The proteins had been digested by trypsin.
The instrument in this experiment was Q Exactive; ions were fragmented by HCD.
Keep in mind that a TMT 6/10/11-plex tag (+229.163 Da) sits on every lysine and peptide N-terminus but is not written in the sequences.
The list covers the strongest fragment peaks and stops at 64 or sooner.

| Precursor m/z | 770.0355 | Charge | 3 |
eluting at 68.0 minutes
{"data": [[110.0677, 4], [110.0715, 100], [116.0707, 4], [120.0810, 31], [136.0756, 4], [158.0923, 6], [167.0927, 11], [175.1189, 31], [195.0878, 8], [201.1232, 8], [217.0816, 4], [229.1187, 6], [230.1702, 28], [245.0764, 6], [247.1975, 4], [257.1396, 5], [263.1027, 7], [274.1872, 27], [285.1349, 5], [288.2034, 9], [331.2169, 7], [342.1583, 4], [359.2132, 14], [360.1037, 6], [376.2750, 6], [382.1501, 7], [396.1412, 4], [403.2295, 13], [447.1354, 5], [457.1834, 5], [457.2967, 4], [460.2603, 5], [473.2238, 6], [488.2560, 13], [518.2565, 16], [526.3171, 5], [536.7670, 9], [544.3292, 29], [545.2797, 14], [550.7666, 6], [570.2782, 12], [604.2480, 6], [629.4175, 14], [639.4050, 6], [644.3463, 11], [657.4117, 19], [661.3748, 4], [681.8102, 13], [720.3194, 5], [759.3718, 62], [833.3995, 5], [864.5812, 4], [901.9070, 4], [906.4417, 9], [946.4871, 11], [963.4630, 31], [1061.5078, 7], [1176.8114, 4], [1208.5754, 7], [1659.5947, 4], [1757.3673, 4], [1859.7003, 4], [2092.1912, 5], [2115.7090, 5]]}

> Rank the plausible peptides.
EEGVDFGHFDILSDDEVR (99%)

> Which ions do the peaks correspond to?
110.0715 is H immonium; 120.0810 is F immonium; 158.0923 is y1-NH3; 167.0927 is int GH-CO; 175.1189 is y1; 195.0878 is int GH; 201.1232 is int LS; 217.0816 is int DE-CO; 229.1187 is int DI; 230.1702 is intact tag; 245.0764 is int DE; 257.1396 is int HF-CO; 263.1027 is int DF; 274.1872 is y2; 285.1349 is int HF; 331.2169 is a1; 342.1583 is int FGH; 359.2132 is b1; 360.1037 is int DDE; 403.2295 is y3; 447.1354 is int SDDE; 457.1834 is int DFGH; 460.2603 is a2; 488.2560 is b2; 518.2565 is y4; 545.2797 is b3; 550.7666 is b8++; 644.3463 is b4; 681.8102 is b10++; 720.3194 is y6; 759.3718 is b5; 833.3995 is y7; 906.4417 is b6; 946.4871 is y8; 963.4630 is b7; 1061.5078 is y9; 1208.5754 is y10

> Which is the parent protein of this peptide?
Monothiol glutaredoxin-S17 (KIW84_072936, A0A9D4VMA8, Pisum sativum), residues 430 to 447.

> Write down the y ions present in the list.
y1, y2, y3, y4, y6, y7, y8, y9 and y10.

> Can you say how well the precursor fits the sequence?
That is an error of -0.5 ppm, since the calculated m/z is 770.0359.

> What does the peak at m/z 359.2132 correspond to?
m/z 359.2132 corresponds to b1, i.e. the first residue (E), charge 1+.